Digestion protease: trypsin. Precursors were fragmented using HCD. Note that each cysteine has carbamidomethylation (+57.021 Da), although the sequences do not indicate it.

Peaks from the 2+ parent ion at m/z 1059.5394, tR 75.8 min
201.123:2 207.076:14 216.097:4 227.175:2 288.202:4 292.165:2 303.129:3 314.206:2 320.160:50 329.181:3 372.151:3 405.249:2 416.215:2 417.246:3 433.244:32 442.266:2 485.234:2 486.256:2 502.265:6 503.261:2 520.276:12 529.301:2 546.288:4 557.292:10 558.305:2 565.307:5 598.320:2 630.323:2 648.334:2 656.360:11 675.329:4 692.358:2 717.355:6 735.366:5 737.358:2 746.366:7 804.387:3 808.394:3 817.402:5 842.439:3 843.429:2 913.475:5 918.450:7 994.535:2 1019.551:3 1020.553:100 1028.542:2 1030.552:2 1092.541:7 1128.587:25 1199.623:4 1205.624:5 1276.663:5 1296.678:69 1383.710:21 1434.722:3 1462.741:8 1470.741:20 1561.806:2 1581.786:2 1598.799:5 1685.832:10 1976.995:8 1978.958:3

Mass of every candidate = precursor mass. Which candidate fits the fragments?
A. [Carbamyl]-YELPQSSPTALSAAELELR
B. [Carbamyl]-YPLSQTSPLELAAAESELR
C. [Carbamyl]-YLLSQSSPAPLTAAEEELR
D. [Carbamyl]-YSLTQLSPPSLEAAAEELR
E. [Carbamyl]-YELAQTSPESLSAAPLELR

Option C.

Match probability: 99%
Peak identities: 201.12 is int(LS), 207.08 is b1, 216.10 is int(SQ), 227.18 is int(LL), 288.20 is y2, 292.17 is a2, 303.13 is int(SQS), 314.21 is int(LLS), 320.16 is b2, 329.18 is int(LSQ), 405.25 is a3, 416.22 is int(LSQS), 417.25 is y3, 433.24 is b3, 442.27 is int(LLSQ), 502.27 is b4-H2O, 520.28 is b4, 546.29 is y4, 630.32 is b5-H2O, 648.33 is b5, 675.33 is y5, 692.36 is y13(2+), 717.36 is b6-H2O, 735.37 is b6, 746.37 is y6, 804.39 is b7-H2O, 817.40 is y7, 918.45 is y8, 1128.59 is y10, 1199.62 is y11, 1296.68 is y12, 1383.71 is y13, 1470.74 is y14, 1581.79 is y15-NH3, 1598.80 is y15, 1685.83 is y16